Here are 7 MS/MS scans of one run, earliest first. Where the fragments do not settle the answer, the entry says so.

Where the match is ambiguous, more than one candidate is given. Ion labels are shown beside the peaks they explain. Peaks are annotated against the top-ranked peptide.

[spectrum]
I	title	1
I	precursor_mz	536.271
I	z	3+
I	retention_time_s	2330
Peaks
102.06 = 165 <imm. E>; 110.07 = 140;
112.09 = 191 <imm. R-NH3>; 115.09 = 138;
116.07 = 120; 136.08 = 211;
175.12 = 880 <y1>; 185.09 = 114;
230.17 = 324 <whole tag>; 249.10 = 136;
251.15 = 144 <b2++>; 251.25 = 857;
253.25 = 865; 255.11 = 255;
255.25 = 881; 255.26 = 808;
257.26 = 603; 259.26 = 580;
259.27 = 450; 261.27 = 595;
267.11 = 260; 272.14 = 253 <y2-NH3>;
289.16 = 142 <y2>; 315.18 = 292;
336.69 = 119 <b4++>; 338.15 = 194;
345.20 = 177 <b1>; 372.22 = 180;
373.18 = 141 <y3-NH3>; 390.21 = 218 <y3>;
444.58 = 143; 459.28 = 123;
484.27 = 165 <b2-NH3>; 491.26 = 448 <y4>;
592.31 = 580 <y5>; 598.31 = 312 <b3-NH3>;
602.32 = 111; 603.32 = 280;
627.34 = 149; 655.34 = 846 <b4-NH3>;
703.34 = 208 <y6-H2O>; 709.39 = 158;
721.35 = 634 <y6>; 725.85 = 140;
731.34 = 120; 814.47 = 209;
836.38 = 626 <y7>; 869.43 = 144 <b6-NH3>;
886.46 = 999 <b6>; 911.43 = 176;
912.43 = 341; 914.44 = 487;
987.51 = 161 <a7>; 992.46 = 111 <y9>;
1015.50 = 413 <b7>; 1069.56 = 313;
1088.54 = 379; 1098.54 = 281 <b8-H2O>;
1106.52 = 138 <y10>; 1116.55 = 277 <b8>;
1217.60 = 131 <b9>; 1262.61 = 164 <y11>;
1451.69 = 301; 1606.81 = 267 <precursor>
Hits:
1. [TMT6plex]-DRNGVDETTTNR, confident
Mods: a TMT 6/10/11-plex tag on the N-terminus | Formula: C60[13C]4H108N21[15N]O26 | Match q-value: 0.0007 | Order not fixed by the main ion series: none

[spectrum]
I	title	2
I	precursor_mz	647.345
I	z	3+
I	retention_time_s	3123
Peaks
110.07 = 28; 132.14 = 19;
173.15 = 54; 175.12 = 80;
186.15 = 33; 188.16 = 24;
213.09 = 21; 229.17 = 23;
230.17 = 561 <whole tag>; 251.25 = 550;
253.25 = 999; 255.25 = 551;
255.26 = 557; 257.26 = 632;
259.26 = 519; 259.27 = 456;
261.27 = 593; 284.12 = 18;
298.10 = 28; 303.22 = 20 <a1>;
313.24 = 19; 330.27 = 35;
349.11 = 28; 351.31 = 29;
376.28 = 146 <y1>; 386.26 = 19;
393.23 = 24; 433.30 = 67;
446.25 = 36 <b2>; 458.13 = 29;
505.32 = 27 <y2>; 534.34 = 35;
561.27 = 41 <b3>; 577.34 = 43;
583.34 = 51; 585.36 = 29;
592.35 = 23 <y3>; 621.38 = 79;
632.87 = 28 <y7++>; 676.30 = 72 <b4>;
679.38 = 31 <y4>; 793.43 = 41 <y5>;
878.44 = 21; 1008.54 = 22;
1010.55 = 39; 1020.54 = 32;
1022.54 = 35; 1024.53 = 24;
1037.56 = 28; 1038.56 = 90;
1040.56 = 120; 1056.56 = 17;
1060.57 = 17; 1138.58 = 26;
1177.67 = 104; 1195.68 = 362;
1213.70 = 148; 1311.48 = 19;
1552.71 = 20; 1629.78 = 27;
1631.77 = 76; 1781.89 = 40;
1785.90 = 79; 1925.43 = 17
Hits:
1. [TMT6plex]-TDDDK[TMT6plex]NNSSEK[TMT6plex], fairly confident
Mods: a TMT 6/10/11-plex tag on the N-terminus, a TMT 6/10/11-plex tag on K5 and a TMT 6/10/11-plex tag on K11 | Formula: C71[13C]12H137N18[15N]3O31 | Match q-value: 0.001 | Order not fixed by the main ion series: T1-D2, K5-N6

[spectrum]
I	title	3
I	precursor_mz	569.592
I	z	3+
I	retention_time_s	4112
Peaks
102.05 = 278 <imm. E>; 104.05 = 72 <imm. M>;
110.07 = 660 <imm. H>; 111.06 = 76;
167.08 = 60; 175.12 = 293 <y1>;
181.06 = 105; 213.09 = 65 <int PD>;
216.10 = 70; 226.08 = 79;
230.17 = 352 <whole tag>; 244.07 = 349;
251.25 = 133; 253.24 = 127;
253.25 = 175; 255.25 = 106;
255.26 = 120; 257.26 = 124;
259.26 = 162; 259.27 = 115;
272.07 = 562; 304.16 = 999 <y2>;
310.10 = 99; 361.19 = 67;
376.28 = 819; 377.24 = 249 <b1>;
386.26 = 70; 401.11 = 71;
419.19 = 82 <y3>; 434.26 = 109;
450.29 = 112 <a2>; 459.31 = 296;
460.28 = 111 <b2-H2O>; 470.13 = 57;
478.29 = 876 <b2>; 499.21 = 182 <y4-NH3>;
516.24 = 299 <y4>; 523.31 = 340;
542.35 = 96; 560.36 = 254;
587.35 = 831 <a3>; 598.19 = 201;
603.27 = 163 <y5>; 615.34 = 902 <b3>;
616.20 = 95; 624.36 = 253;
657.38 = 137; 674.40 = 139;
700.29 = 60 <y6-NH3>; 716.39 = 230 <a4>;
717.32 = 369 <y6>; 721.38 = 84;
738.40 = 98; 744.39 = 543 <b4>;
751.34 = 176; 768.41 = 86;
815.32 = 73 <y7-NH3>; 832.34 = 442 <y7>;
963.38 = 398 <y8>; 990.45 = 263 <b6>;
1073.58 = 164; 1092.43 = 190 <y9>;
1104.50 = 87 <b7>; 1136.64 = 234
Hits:
1. [TMT6plex]-FTHEMDNSPDER, confident
Mods: a TMT 6/10/11-plex tag on the N-terminus | Formula: C68[13C]4H108N19[15N]O26S | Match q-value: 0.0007 | Order not fixed by the main ion series: none

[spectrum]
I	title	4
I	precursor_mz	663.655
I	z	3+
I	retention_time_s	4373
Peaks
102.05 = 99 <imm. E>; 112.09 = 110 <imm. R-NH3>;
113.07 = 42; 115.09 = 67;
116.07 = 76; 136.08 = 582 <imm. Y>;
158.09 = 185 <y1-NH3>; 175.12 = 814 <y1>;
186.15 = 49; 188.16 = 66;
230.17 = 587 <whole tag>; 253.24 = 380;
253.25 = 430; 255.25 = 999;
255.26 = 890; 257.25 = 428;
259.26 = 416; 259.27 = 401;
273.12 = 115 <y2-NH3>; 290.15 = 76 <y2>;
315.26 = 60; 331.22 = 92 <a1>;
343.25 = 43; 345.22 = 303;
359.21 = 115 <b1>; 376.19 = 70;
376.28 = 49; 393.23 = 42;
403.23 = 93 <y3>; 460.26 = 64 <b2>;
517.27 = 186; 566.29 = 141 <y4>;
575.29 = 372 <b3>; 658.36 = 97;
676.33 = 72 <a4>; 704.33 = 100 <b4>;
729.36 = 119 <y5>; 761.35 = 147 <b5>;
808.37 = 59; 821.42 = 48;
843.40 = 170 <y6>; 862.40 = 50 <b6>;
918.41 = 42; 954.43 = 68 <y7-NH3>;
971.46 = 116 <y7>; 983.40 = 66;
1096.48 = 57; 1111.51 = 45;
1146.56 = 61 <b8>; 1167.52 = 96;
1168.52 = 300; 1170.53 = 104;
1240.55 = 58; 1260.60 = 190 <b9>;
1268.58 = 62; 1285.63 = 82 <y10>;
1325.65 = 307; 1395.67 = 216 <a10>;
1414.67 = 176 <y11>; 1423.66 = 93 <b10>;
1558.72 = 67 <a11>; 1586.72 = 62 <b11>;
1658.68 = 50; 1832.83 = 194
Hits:
1. [TMT6plex]-ETDEGTRQNYYLDR, confident
Mods: a TMT 6/10/11-plex tag on the N-terminus | Formula: C81[13C]4H130N23[15N]O31 | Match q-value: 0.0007 | Order not fixed by the main ion series: none

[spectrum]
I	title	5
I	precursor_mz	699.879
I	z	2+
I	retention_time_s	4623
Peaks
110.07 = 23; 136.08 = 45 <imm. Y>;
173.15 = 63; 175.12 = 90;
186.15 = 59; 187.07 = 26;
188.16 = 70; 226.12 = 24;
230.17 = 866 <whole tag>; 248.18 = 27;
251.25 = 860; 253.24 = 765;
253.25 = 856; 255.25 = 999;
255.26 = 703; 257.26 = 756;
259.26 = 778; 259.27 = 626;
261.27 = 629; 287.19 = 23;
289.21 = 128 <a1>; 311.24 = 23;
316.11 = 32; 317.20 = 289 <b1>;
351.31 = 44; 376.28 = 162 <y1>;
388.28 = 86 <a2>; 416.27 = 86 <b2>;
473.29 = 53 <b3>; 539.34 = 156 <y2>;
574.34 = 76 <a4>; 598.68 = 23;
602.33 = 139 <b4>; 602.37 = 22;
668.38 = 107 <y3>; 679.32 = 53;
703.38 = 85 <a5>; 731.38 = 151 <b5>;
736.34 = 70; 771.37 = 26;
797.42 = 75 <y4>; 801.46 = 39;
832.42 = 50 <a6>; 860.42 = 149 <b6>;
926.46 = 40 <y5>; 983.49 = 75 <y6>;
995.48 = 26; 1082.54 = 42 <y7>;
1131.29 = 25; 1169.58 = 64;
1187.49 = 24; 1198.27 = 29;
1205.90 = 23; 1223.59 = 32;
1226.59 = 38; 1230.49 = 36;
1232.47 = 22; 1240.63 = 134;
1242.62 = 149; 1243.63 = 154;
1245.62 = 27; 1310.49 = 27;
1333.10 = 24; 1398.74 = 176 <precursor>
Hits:
1. [TMT6plex]-SVGEEEYK[TMT6plex], confident
Mods: a TMT 6/10/11-plex tag on the N-terminus and a TMT 6/10/11-plex tag on K8 | Formula: C56[13C]8H101N11[15N]2O21 | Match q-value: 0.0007 | Order not fixed by the main ion series: none

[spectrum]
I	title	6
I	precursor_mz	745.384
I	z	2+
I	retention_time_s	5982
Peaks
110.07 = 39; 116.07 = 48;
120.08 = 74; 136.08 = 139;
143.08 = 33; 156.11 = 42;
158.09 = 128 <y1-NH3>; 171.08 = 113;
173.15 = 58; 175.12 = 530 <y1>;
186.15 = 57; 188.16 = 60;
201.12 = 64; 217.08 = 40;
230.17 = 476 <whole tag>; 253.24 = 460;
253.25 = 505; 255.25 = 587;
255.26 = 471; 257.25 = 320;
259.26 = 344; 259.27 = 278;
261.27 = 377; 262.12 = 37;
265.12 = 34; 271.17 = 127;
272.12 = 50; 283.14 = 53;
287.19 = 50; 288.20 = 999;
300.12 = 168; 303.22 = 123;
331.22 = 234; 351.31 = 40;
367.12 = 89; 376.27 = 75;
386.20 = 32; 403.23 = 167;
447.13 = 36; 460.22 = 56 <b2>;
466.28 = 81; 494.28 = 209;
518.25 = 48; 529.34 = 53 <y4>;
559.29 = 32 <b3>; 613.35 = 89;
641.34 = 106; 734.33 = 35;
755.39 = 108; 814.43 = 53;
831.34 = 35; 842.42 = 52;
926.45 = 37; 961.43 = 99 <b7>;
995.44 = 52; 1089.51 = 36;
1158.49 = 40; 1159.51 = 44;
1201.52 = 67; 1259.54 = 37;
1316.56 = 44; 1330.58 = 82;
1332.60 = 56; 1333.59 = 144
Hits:
1. [TMT6plex]-DDVTGEDLIQR, leaning
2. [TMT6plex]-DDVTGEDLQIR, doubtful
Further peaks fit a co-eluting peptide: [TMT6plex]-TYFNSEDDLR [z=2] - y2 288.20, y3 403.23, b2 494.28, y4 518.25, b3 641.34, y6 734.33, b4 755.39, b5 842.42, y8 995.44, y9 1158.49, b8 1201.52

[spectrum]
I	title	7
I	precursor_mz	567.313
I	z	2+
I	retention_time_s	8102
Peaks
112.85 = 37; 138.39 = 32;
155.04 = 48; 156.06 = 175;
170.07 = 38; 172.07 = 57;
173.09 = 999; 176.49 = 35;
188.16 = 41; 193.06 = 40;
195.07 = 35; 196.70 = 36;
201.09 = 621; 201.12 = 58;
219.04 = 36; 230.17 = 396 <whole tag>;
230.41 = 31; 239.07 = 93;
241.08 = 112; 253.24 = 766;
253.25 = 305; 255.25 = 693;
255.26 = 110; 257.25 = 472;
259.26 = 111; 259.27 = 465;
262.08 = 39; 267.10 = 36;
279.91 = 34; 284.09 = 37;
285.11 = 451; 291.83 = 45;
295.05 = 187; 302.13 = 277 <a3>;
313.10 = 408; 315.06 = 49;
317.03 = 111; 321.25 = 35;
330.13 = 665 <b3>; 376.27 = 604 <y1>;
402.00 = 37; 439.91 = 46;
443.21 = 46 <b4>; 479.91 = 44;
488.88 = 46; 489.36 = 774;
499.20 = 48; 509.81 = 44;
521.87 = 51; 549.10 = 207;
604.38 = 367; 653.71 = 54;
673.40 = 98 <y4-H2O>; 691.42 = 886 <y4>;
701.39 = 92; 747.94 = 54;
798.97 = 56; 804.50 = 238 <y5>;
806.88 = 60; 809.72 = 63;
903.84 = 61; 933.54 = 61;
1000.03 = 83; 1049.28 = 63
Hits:
1. [Acetyl]-TADIEVSK[TMT6plex], fairly confident
Mods: acetylation on the N-terminus and a TMT 6/10/11-plex tag on K8 | Formula: C46[13C]4H85N10[15N]O18 | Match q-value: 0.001 | Order not fixed by the main ion series: T1-D3, E5-S7

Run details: Sample source (organism): Mytilus galloprovincialis. Experimental condition: material: oocytes; multiplexed conditions: seawater control, DMSO 1.5 M, ethylene glycol 1.5 M, each cryoprotectant with flash freezing or monitored slow freezing; fraction: 1. Protein cleavage by trypsin. The mass spectrometer used for acquisition was LTQ Orbitrap Elite.